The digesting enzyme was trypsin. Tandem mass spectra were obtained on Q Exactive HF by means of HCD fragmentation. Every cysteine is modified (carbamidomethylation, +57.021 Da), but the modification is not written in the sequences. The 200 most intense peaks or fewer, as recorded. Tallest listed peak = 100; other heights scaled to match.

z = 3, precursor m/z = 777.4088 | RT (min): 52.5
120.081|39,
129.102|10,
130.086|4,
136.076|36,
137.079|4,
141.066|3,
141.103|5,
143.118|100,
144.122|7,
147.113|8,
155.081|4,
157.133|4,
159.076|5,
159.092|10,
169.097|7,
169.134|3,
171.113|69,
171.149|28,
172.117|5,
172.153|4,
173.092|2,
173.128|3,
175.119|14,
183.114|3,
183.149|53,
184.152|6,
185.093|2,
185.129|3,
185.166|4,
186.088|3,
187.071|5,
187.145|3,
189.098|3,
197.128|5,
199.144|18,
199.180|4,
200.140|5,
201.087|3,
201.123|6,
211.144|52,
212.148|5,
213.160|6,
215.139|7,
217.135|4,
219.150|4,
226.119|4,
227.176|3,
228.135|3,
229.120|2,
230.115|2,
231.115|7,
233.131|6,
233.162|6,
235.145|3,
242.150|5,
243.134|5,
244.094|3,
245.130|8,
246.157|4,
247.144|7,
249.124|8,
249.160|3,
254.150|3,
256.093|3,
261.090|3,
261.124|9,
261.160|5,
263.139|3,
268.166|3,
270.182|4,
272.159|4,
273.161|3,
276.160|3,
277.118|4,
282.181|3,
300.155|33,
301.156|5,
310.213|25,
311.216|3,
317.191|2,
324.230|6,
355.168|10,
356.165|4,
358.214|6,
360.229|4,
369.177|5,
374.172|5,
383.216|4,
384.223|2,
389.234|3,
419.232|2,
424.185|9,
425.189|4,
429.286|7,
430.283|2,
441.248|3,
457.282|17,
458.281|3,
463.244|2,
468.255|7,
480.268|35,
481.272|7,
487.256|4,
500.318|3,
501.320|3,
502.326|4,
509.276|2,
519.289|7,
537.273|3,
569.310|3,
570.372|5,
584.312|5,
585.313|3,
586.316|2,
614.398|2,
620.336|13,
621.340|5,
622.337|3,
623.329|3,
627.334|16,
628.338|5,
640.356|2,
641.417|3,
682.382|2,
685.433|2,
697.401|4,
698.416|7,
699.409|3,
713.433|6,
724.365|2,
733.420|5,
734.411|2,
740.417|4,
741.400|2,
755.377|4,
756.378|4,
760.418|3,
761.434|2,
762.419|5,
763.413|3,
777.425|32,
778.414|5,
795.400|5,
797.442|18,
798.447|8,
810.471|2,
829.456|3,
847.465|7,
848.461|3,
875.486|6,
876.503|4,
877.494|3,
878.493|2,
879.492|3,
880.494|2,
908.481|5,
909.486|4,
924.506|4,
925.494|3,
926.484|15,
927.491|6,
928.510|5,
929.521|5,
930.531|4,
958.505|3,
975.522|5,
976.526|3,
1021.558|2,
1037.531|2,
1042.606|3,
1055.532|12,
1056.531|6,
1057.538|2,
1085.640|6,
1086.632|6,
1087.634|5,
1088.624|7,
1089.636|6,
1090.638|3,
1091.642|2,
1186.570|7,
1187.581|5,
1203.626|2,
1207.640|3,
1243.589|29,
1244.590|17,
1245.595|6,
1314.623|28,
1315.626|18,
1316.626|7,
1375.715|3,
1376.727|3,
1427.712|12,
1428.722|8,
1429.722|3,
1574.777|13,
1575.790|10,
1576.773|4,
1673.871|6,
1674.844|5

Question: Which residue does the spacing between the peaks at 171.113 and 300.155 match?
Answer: Delta = 129.042; match: glutamate (E) (residue mass 129.043).

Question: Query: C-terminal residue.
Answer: Arginine, symbol R.

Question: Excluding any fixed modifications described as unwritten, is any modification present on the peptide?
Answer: No, none.

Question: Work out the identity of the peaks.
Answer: 120.08 -> immonium F, 143.12 -> a2, 144.12 -> a2 iso1, 157.13 -> int. LA-28, 159.08 -> int. EG-28, 171.11 -> b2, 172.12 -> b2 iso1, 175.12 -> y1, 183.15 -> int. PI-28, 184.15 -> int. PI-28 iso1, 185.13 -> int. LA, 185.17 -> int. IV-28, 187.07 -> int. EG, 211.14 -> int. PI, 212.15 -> int. PI iso1, 213.16 -> int. IV, 215.14 -> int. LE-28, 217.14 -> int. FP-28, 219.15 -> int. VF-28, 242.15 -> int. LAG, 243.13 -> int. LE, 245.13 -> int. FP, 246.16 -> y2, 247.14 -> int. VF, 249.12 -> int. EF-28, 261.09 -> int. ME, 261.16 -> int. FL, 272.16 -> a3, 277.12 -> int. EF, 300.16 -> b3, 301.16 -> b3 iso1, 310.21 -> int. PIV, 311.22 -> int. PIV iso1, 358.21 -> int. FPI, 360.23 -> int. IVF, 374.17 -> int. EFP, 383.22 -> y3, 457.28 -> int. FPIV, 458.28 -> int. FPIV iso1, 463.24 -> y4-17, 480.27 -> y4, 481.27 -> y4 iso1, 487.26 -> int. LEFP, 627.33 -> y5, 628.34 -> y5 iso1, 740.42 -> y6, 797.44 -> y7, 798.45 -> y7 iso1, 908.48 -> y8-18, 909.49 -> y8-18 iso1, 926.48 -> y8, 927.49 -> y8 iso1, 1055.53 -> y9, 1056.53 -> y9 iso1, 1057.54 -> y9 iso2, 1186.57 -> y10, 1187.58 -> y10 iso1, 1243.59 -> y11, 1244.59 -> y11 iso1, 1245.60 -> y11 iso2, 1314.62 -> y12, 1315.63 -> y12 iso1, 1316.63 -> y12 iso2, 1427.71 -> y13, 1428.72 -> y13 iso1, 1429.72 -> y13 iso2, 1574.78 -> y14, 1575.79 -> y14 iso1

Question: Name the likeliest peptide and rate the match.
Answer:
1) GLEFPIVFLAGMEEGLFPHAR - 0.99

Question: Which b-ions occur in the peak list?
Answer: b2 and b3.

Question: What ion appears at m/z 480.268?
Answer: The peak at m/z 480.268 is y4: the last 4 residues (PHAR), charge 1+.